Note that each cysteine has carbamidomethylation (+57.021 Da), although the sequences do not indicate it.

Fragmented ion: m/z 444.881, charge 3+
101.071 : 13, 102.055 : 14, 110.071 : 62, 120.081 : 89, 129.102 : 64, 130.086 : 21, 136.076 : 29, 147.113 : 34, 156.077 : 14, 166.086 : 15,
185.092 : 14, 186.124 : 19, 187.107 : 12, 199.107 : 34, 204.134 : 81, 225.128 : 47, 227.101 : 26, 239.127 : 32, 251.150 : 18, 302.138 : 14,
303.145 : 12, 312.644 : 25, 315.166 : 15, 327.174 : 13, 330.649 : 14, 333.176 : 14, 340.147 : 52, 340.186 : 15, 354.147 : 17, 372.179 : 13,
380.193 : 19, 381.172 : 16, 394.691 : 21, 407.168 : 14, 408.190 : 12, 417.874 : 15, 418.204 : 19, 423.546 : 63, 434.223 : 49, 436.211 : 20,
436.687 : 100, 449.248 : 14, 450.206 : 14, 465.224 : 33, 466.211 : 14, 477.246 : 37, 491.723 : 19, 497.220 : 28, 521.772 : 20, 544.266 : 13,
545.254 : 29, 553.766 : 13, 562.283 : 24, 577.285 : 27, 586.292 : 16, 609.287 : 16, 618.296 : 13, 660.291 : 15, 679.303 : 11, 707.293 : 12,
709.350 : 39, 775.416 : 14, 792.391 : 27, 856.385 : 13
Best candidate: PELHM[Oxidation]FQTEGK
Estimated probability: 0.99
Close rivals: none found
Molecular formula: C58H89N15O19S
Explained intensity: 66%
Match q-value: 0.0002
Precursor neutral mass: 1331.621 Da
Specificity: one end was not made by the enzyme
Order not shown by the fragments: none
Fragment matches: 101.07 = Imm-Q, 102.06 = Imm-E, 110.07 = Imm-H, 120.08 = Imm-F, 129.10 = y1-H2O, 130.09 = y1-NH3, 147.11 = y1, 186.12 = y2-H2O, 187.11 = y2-NH3, 199.11 = a2, 204.13 = y2, 227.10 = b2, 239.13 = b4^2, 251.15 = int LH, 312.64 = b5^2, 315.17 = y3-H2O, 333.18 = y3, 340.19 = b3, 380.19 = int ELH, 423.55 = precursor-CH4SO^3, 434.22 = y4, 449.25 = a4, 450.21 = b7^2, 465.22 = y8-CH4SO^2, 477.25 = b4, 491.72 = b8-H2O^2, 497.22 = y8^2, 521.77 = y9-CH4SO^2, 544.27 = y5-H2O, 545.25 = y5-NH3, 553.77 = y9^2, 562.28 = y5, 586.29 = y10-CH4SO^2, 609.29 = y10-H2O^2, 618.30 = y10^2, 709.35 = y6, 792.39 = y7-CH4SO, 856.39 = y7

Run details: Fragmentation by HCD; spectra measured on Orbitrap Fusion ETD. The peptides are synthetic standards.